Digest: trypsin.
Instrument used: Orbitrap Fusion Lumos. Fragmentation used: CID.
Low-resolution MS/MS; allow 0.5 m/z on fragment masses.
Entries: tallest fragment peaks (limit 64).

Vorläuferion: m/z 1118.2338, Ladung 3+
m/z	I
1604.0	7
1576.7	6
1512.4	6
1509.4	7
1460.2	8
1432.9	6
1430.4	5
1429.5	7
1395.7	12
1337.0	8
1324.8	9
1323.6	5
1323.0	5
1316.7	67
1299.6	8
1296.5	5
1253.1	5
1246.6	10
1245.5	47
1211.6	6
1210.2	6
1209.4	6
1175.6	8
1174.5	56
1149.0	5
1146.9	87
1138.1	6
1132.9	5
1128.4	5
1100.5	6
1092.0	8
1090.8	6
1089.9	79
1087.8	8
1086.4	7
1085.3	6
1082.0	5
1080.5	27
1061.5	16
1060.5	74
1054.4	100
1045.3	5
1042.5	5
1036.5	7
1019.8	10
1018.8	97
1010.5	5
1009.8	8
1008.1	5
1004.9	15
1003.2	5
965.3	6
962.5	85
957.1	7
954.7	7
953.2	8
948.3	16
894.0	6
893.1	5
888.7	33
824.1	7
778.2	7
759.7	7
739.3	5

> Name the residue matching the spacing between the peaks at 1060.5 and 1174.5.
The match is asparagine (N): gap 114.0, residue mass 114.0.

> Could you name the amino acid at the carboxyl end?
Lysine (K)

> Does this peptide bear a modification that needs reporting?
No.

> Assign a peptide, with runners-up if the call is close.
TVVLGIRPEDVHDSEEFIAANPDSVVESTVK
ID confidence: 99%

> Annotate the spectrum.
1060.5 (y10), 1174.5 (y11), 1245.5 (y12), 1080.5 (b10), 888.7 (b16^2), 962.5 (b17^2), 1054.4 (b19^2), 1089.9 (b20^2), 1146.9 (b21^2), 1253.1 (b23^2), 1395.7 (b26^2), 1460.2 (b27^2), 1042.5 (y10-18), 1337.0 (b25-18^2), 1299.6 (b12-17 or y13-17), 1316.7 (b12 or y13), 1061.5 (y10+i), 1175.6 (y11+i), 1246.6 (y12+i)